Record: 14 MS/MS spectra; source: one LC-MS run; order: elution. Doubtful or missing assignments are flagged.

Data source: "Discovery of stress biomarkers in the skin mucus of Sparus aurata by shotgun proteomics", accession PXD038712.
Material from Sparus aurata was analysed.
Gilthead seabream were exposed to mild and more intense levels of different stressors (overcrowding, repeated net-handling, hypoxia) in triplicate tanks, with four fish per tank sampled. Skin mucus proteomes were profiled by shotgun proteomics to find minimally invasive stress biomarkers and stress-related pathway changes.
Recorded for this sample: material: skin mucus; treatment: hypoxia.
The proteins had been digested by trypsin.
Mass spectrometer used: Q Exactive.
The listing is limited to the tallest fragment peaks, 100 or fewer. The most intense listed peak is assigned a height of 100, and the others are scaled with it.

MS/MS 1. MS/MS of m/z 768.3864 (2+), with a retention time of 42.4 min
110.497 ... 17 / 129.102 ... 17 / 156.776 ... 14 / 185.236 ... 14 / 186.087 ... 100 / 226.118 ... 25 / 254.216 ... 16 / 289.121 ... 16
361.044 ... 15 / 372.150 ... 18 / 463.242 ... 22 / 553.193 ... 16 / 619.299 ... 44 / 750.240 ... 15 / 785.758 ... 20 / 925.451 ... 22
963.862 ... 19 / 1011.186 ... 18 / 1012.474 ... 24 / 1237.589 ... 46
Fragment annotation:
m/z 463.242: y3 +C(cam)RK
m/z 925.451: y7
m/z 1012.474: y8 +S
m/z 1237.589: y10 +PQ
m/z 619.299: y10²⁺
m/z 186.087: b2 +AN
m/z 129.102: y1-H2O
m/z 226.118: internal PQ
Leading candidate: ANIPQSFTVDC(cam)RK - 90%
Molecular formula: C65H106N20O21S
Precursor mass error: +1.3 ppm
Residues the ladder does not order: A1-N2, P4-Q5, F7-D10, C11-K13

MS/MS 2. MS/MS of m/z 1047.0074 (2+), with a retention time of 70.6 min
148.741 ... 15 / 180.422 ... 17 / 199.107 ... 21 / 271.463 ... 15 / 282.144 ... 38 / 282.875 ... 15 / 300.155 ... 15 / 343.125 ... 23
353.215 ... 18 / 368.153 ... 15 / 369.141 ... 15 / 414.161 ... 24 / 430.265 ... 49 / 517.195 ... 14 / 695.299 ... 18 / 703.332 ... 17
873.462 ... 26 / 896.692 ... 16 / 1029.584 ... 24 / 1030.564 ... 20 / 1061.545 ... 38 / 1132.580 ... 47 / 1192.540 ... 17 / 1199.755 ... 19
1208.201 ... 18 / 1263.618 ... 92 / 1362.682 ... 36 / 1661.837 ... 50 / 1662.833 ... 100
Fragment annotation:
m/z 430.265: y4
m/z 873.462: y9
m/z 1061.545: y11 +ST
m/z 1132.580: y12 +A
m/z 1263.618: y13 +M
m/z 1362.682: y14 +V
m/z 1661.837: y17 +PTT
m/z 343.125: b4-H2O
m/z 414.161: b5-H2O
m/z 199.107: internal PT
m/z 282.144: internal PTT-H2O
m/z 300.155: internal PTT
m/z 1662.833: y17 iso1
Leading candidate: ESGSAPTTVMASTGGTLDSPVK - 90%
Molecular formula: C86H145N23O35S
Precursor mass error: +0.4 ppm
Residues the ladder does not order: E1-A5, P6-T8, S12-T13, G14-D18, S19-K22

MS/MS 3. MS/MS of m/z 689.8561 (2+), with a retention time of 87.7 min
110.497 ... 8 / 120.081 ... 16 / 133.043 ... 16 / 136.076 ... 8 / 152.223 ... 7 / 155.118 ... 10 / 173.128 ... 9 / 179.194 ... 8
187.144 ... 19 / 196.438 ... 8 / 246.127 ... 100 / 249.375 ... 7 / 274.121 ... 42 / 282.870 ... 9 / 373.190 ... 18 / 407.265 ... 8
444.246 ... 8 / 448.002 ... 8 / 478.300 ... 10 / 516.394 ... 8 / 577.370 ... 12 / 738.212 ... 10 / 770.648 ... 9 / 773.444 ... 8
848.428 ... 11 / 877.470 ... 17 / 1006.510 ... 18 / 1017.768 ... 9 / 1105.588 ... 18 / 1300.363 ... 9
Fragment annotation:
m/z 407.265: y3 +FIK
m/z 478.300: y4 +A
m/z 577.370: y5 +V
m/z 877.470: y9
m/z 1006.510: y10 +E
m/z 1105.588: y11 +V
m/z 274.121: b2 +C(cam)L
m/z 373.190: b3 +V
m/z 133.043: a1
m/z 246.127: a2
m/z 120.081: Imm-F
Leading candidate: C(cam)LVEGAGDVAFIK - 99%
Molecular formula: C61H99N15O19S
Precursor mass error: +1.0 ppm
Residues the ladder does not order: C1-L2, G5-D8, F11-K13

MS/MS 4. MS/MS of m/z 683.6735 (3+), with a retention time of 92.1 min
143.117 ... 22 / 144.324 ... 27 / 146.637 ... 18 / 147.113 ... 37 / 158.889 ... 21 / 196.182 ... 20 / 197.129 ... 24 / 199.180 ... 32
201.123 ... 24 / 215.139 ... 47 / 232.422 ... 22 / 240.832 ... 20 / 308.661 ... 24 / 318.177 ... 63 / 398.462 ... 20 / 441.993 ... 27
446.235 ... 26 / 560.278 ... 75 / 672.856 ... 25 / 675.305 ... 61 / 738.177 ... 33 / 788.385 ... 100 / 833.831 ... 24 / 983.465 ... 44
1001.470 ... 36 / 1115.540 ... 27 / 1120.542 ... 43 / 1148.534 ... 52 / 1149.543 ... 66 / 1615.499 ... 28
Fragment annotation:
m/z 147.113: y1 +K
m/z 318.177: y3 +NG
m/z 446.235: y5 +GA
m/z 560.278: y6 +N
m/z 675.305: y7 +D
m/z 788.385: y8 +L
m/z 1001.470: b8
m/z 1148.534: b9 +F
m/z 983.465: b8-H2O
m/z 215.139: a2
m/z 1120.542: a9
m/z 1149.543: b9 iso1
Leading candidate: ELLVRDDC(cam)FILDNGANGK - 90%
Molecular formula: C87H141N25O30S
Precursor mass error: -0.5 ppm
Residues the ladder does not order: E1-C8, G14-A15, N16-G17

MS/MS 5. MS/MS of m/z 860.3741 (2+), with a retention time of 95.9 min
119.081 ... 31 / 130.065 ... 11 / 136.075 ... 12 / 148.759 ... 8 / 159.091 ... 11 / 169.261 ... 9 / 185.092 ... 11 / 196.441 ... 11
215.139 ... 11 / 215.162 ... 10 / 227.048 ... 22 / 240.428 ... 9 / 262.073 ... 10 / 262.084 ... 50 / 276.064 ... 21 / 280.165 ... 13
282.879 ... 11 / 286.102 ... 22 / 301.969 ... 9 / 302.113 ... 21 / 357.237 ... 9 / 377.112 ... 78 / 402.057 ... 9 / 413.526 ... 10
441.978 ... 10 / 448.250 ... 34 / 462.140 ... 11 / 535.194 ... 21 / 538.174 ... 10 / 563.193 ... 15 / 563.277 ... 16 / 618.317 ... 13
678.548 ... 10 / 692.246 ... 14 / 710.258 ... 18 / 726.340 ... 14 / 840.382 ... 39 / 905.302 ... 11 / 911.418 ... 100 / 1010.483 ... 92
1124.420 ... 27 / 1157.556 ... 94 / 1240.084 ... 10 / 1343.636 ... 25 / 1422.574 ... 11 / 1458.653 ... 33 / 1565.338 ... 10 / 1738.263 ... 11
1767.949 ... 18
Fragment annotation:
m/z 448.250: y4
m/z 563.277: y5 +D
m/z 726.340: y6 +Y
m/z 840.382: y7 +N
m/z 911.418: y8 +A
m/z 1010.483: y9 +V
m/z 1157.556: y10 +F
m/z 1343.636: y11 +W
m/z 1458.653: y12 +D
m/z 262.084: b2 +TC(cam)
m/z 377.112: b3 +D
m/z 563.193: b4 +W
m/z 710.258: b5 +F
m/z 692.246: b5-H2O
m/z 535.194: a4
m/z 276.064: internal C(cam)D
m/z 302.113: internal DW
m/z 462.140: internal C(cam)DW
m/z 136.075: Imm-Y
m/z 159.091: Imm-W
Leading candidate: TC(cam)DWFVANYDTART - 99%
Molecular formula: C75H106N20O25S
Precursor mass error: -1.3 ppm
Residues the ladder does not order: T1-C2, T11-T14

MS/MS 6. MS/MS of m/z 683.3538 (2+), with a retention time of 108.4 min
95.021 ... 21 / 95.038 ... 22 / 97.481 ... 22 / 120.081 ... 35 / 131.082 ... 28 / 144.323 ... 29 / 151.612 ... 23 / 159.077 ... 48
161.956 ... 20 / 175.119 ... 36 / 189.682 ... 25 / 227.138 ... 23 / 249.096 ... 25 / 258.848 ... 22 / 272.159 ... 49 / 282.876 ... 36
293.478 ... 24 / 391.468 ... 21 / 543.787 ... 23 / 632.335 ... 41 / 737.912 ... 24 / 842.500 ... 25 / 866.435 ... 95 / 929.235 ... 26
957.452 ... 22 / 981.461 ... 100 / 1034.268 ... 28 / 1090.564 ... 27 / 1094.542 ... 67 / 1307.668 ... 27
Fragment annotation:
m/z 175.119: y1 +R
m/z 632.335: y5
m/z 866.435: y7 +SF
m/z 981.461: y8 +D
m/z 1094.542: y9 +L
m/z 159.077: b2 +SA
m/z 272.159: b3 +L
m/z 131.082: a2
m/z 120.081: Imm-F
Leading candidate: SALLDSFTNLER - 99%
Molecular formula: C59H96N16O21
Precursor mass error: -0.4 ppm
Residues the ladder does not order: S1-A2, S6-F7, T8-E11

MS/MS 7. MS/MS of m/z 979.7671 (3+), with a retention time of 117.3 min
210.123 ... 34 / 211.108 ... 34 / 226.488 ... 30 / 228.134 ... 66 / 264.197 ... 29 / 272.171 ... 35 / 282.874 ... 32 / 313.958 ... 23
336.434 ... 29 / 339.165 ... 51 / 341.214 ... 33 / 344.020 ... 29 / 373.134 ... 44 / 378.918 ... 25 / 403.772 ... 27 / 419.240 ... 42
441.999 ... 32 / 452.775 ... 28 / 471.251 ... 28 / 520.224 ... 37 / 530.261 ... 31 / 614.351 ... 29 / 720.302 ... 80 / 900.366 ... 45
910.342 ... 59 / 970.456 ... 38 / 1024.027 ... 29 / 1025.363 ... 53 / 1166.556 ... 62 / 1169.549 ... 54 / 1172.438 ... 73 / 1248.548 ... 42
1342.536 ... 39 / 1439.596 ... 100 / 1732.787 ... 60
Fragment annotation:
m/z 520.224: y4
m/z 910.342: y7 +TC(cam)E
m/z 1025.363: y8 +D
m/z 1172.438: y9 +F
m/z 1342.536: y11 +GL
m/z 1439.596: y12 +P
m/z 720.302: y12²⁺
m/z 373.134: b4
m/z 900.366: b9
m/z 1169.549: b12 +VAV
m/z 530.261: internal PGLFD
Leading candidate: ADGEVDGQQVAVIDTPGLFDTC(cam)EDEEK - 90%
Molecular formula: C122H189N31O51S
Precursor mass error: -2.5 ppm
Residues the ladder does not order: A1-E4, V5-Q9, V10-V12, I13-T15, G17-L18, T21-E23, D24-K27

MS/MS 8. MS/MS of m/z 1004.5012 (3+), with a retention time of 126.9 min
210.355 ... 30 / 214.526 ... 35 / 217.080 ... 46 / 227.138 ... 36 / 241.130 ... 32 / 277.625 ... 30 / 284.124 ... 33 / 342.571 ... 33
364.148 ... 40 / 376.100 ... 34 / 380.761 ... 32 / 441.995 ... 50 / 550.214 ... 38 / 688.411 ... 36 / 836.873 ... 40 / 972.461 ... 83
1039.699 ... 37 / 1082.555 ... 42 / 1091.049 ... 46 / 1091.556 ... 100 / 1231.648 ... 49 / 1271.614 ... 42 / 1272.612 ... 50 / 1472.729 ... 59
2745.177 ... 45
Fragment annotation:
m/z 972.461: y8
m/z 1271.614: y11 +EAV
m/z 1091.049: y21²⁺
m/z 1231.648: y24²⁺ +PAL
m/z 364.148: b3 +FDT
m/z 550.214: b5 +AD
m/z 1082.555: y21-NH3²⁺
m/z 284.124: internal ADP
m/z 1091.556: y21²⁺ iso1
m/z 1272.612: y11 iso1
Leading candidate: FDTADPALPAASQAALSLEAVAYHSPNQR - 60%

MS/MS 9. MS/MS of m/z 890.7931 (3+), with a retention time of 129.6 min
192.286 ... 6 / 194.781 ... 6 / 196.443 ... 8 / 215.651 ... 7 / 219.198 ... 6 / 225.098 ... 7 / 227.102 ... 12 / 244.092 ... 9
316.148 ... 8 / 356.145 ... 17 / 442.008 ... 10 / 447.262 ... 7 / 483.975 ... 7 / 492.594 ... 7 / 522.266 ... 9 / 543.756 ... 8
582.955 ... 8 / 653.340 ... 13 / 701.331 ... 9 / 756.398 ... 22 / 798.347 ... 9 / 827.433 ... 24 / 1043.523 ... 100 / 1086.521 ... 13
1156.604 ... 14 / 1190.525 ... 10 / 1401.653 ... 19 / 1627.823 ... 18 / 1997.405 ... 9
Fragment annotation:
m/z 1043.523: y9
m/z 522.266: y9²⁺
m/z 1156.604: y10 +L
m/z 756.398: b7
m/z 827.433: b8 +A
m/z 1086.521: b11 +GSD
m/z 543.756: b11²⁺
m/z 1401.653: b14 +LSD
m/z 701.331: b14²⁺
m/z 1627.823: b16 +LL
m/z 227.102: internal PE
m/z 316.148: internal SDL
m/z 356.145: internal PEE
Leading candidate: IGDRTNVAGSDLSDLLPEEIEAEVK - 90%
Molecular formula: C113H188N30O44
Precursor mass error: +6.7 ppm
Residues the ladder does not order: I1-V7, G9-D11, L12-D14, P17-K25

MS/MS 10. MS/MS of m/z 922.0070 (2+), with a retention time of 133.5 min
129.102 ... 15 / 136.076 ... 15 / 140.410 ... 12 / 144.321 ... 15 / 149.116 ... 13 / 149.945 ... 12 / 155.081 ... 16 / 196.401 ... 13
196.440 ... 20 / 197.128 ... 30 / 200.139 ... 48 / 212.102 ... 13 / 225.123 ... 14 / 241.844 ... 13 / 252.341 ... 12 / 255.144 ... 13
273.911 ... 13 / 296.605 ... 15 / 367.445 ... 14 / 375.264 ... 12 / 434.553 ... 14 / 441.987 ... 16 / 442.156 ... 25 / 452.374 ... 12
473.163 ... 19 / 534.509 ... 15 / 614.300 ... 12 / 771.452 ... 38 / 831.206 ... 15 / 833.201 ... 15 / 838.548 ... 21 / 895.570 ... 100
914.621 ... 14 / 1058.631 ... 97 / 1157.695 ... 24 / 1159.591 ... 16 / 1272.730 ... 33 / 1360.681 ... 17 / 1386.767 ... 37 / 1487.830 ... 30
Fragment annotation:
m/z 838.548: y7
m/z 895.570: y8 +G
m/z 1058.631: y9 +Y
m/z 1157.695: y10 +V
m/z 1272.730: y11 +D
m/z 1386.767: y12 +N
m/z 1487.830: y13 +T
m/z 200.139: a2
m/z 155.081: internal GP
m/z 136.076: Imm-Y
Leading candidate: NIQTNDVYGPINLLIR - 90%
Molecular formula: C82H135N23O25
Precursor mass error: -0.3 ppm
Residues the ladder does not order: N1-Q3, P10-R16

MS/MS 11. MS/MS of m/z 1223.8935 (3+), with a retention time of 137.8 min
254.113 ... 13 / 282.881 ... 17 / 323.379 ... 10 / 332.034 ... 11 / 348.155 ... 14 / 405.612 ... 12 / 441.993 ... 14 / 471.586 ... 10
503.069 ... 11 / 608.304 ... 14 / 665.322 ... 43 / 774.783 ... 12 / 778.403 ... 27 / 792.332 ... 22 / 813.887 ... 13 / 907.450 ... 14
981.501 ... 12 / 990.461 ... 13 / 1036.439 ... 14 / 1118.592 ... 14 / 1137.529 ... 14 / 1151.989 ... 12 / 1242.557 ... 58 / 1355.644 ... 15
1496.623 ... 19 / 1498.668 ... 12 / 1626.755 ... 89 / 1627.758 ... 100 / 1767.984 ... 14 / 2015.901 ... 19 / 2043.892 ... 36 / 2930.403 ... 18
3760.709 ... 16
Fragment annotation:
m/z 608.304: y5
m/z 665.322: y6 +G
m/z 778.403: y7 +L
m/z 907.450: y8 +E
m/z 1242.557: y11 +GYD
m/z 1355.644: y12 +L
m/z 1626.755: y15 +PSS
m/z 813.887: y15²⁺
m/z 990.461: b9
m/z 1137.529: b10 +F
m/z 1496.623: b13 +EDD
m/z 792.332: b14²⁺ +S
m/z 2043.892: b18
m/z 2015.901: a18
m/z 348.155: internal FEA
m/z 1627.758: y15 iso1
Leading candidate: SSC(cam)LESGRLFEDDSFEALPSSLGYDELGPNSYK - 90%
Molecular formula: C159H237N39O59S
Precursor mass error: +3.3 ppm
Residues the ladder does not order: S1-L9, E11-D13, F15-L18, P19-S21, G23-D25, P29-K33

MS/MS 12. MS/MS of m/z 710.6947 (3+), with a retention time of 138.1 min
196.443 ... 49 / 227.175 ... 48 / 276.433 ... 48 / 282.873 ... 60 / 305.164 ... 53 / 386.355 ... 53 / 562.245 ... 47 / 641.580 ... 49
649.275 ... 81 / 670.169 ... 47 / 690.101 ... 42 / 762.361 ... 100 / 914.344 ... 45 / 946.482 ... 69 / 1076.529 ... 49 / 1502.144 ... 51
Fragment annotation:
m/z 562.245: y5
m/z 649.275: y6 +S
m/z 762.361: y7 +L
m/z 946.482: y9 +AL
Leading candidate: VNVSNALSAAEQALLSGNEDK - 60%

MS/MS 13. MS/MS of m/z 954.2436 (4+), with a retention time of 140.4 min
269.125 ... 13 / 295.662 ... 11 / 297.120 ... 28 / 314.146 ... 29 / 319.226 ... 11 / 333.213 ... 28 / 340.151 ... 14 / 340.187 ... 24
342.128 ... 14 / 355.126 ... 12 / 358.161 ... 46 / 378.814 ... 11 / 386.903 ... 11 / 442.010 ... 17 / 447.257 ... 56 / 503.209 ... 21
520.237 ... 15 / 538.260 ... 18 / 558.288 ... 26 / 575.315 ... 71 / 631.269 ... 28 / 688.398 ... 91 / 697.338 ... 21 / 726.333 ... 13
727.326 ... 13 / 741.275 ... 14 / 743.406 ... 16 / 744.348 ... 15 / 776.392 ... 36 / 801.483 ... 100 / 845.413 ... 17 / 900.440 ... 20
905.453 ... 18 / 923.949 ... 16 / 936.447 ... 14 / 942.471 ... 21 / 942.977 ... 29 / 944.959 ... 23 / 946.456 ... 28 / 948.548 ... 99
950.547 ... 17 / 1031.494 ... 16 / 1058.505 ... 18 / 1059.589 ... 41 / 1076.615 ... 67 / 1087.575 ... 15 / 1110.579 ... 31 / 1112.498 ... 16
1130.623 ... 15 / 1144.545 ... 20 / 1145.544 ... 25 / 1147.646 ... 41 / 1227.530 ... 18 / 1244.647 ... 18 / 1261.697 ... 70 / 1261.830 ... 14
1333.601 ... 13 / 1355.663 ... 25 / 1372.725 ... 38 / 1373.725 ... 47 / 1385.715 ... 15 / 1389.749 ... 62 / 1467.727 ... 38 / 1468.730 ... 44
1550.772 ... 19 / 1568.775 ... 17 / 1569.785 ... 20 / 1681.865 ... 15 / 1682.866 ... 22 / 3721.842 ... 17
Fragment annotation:
m/z 333.213: y3 +SVK
m/z 447.257: y4 +N
m/z 575.315: y5 +Q
m/z 688.398: y6 +L
m/z 801.483: y7 +L
m/z 948.548: y8 +F
m/z 1076.615: y9 +Q
m/z 1147.646: y10 +A
m/z 1261.697: y11 +N
m/z 1389.749: y12 +Q
m/z 358.161: b3 +IDE
m/z 697.338: b6 +PLE
m/z 1467.727: b13
m/z 1568.775: b14 +T
m/z 1681.865: b15 +I
m/z 558.288: y5-NH3
m/z 1059.589: y9-NH3
m/z 1130.623: y10-NH3
m/z 1372.725: y12-NH3
m/z 743.406: y13-NH3²⁺
m/z 340.151: b3-H2O
m/z 1550.772: b14-H2O
m/z 314.146: internal QNA
m/z 340.187: internal EPL
m/z 342.128: internal DEP
m/z 1373.725: y12-NH3 iso1
m/z 1468.730: b13 iso1
m/z 1569.785: b14 iso1
m/z 1682.866: b15 iso1
Leading candidate: IDEPLEGSEDRIITITGTQDQIQNAQFLLQNSVK - 90%
Molecular formula: C164H269N45O59
Precursor mass error: +0.5 ppm
Residues the ladder does not order: I1-E3, P4-E6, G7-I13, T16-I22, S32-K34

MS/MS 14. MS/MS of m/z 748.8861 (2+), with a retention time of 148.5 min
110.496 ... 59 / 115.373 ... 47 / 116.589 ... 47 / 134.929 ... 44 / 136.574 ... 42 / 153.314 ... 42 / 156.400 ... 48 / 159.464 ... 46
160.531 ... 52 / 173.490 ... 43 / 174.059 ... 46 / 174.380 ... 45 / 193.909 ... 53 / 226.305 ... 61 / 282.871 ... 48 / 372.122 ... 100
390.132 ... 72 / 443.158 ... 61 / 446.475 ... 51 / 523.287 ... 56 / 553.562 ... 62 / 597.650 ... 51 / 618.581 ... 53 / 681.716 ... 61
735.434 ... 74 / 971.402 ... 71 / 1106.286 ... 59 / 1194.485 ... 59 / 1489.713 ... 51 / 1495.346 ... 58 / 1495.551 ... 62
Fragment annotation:
m/z 523.287: y4
m/z 735.434: y6 +IV
m/z 174.059: b1 +(ac)-M
m/z 390.132: b3 +ES
m/z 372.122: b3-H2O
m/z 443.158: b4-H2O
Leading candidate: (ac)-MESAISTIVTQFK - 90%
Molecular formula: C66H109N15O22S
Precursor mass error: -1.1 ppm
Residues the ladder does not order: E2-S3, A4-T7, I8-V9, T10-K13